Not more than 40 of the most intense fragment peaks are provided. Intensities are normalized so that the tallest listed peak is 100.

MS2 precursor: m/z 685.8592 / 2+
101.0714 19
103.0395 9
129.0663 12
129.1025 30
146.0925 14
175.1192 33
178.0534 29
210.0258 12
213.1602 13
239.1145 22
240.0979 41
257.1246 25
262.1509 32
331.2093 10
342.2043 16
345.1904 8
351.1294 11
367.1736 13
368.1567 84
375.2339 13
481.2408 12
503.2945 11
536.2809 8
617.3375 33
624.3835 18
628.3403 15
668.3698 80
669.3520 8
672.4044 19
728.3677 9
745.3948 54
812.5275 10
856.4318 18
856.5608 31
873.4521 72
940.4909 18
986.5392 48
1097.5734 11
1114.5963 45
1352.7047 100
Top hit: QQQLQQNQISR
Certainty: 99%
Formula: C55H95N21O20 | Monoisotopic mass: 1369.7062 Da | Mass error: -1.7 ppm | Intensity explained: 56% | Protein's organism: Saccharomyces cerevisiae | Measured neutral mass: 1369.704 Da | Order not shown by the fragments: none
Peak assignments: 101.0714 a1, 175.1192 y1, 239.1145 b2-18, 240.0979 b2-17, 257.1246 b2, 262.1509 y2, 367.1736 b3-18, 368.1567 b3-17, 375.2339 y3, 481.2408 b4-17, 503.2945 y4, 617.3375 y5, 728.3677 y6-17, 745.3948 y6, 856.4318 y7-17, 873.4521 y7, 986.5392 y8, 1097.5734 y9-17, 1114.5963 y9

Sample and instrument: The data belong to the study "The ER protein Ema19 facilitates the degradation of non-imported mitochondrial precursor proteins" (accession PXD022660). The study's record names Chlamydomonas reinhardtii and Saccharomyces cerevisiae. Yeast grown in full glucose medium, glass-bead lysis, GFP-Trap pull-down, on-bead trypsin digest, C18 stage tips; 30 cm C18 column, 90 min gradient, Q Exactive HF, data-dependent top15 HCD. Experimental condition: material: cell lysate; medium: full medium with 2% glucose; extract: GFP-Trap co-immunoprecipitation, on-bead tryptic digest. The protein sample was treated with trypsin for digestion. Instrument | Q Exactive HF. The software merged each recognised isotope cluster into one peak at charge 1.